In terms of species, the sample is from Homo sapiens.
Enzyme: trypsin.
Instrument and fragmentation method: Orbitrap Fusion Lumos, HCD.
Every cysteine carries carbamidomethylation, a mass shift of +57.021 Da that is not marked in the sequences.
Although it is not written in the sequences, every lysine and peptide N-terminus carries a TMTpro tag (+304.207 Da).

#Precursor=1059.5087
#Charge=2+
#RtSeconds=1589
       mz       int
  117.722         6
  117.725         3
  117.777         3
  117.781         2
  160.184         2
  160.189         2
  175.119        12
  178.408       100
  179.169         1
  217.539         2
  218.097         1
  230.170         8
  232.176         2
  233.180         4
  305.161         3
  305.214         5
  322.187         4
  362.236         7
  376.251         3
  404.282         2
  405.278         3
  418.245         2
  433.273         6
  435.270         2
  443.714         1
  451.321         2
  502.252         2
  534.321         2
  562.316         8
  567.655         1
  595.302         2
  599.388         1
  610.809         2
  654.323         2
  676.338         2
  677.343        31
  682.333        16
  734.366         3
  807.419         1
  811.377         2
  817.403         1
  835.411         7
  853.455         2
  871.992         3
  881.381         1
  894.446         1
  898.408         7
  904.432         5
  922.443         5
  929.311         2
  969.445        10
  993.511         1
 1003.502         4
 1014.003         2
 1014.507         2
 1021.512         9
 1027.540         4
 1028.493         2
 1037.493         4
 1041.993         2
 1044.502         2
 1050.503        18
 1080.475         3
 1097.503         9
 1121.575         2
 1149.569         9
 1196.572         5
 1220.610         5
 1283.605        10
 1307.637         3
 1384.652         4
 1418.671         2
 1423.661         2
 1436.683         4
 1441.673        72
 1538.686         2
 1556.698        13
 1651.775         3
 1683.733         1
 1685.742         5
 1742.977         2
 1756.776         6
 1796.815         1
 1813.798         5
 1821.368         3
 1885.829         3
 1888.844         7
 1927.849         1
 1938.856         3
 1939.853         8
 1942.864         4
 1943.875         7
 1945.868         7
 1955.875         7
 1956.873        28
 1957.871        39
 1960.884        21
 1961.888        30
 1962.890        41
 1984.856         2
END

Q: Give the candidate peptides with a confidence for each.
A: GAEDGTSVQASESCLFR (0.99)

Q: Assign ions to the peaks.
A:
| m/z | ion |
|---|---|
| 1441.673 | y13+ |
| 677.343 | b4+ |
| 1050.503 | prec-H2O++ |
| 682.333 | y5+ |
| 1556.698 | y14+ |
| 175.119 | y1+ |
| 1283.605 | y11+ |
| 969.445 | y8+ |
| 1149.569 | b9+ |
| 1097.503 | y9+ |
| 1021.512 | b8+ |
| 562.316 | b3+ |
| 362.236 | b1+ |
| 898.408 | y7+ |
| 835.411 | b6+ |
| 433.273 | b2+ |
| 1756.776 | y16+ |
| 305.214 | cleaved tag |
| 922.443 | b7+ |
| 1685.742 | y15+ |
| 1220.610 | b10+ |
| 904.432 | b7-H2O+ |
| 1196.572 | y10+ |
| 1436.683 | b12+ |
| 322.187 | y2+ |
| 1384.652 | y12+ |
| 1003.502 | b8-H2O+ |
| 734.366 | b5+ |
| 305.161 | y2-NH3+ |
| 1307.637 | b11+ |
| 405.278 | a2+ |
| 1080.475 | y9-NH3+ |
| 534.321 | a3+ |
| 595.302 | y4+ |
| 1423.661 | y13-H2O+ |
| 811.377 | y6+ |
| 418.245 | y3-NH3+ |
| 1538.686 | y14-H2O+ |
| 1121.575 | a9+ |
| 435.270 | y3+ |
| 1418.671 | b12-H2O+ |
| 817.403 | b6-H2O+ |
| 894.446 | a7+ |
| 993.511 | a8+ |
| 1683.733 | b14+ |
| 1796.815 | b15+ |
| 807.419 | a6+ |
| 881.381 | y7-NH3+ |

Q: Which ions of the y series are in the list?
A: y1, y2, y3, y4, y5, y6, y7, y8, y9, y10, y11, y12, y13, y14, y15 and y16.

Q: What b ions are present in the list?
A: b1, b2, b3, b4, b5, b6, b7, b8, b9, b10, b11, b12, b14 and b15.

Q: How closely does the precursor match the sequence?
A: Theoretical m/z = 1059.5083, thus error = +0.4 ppm.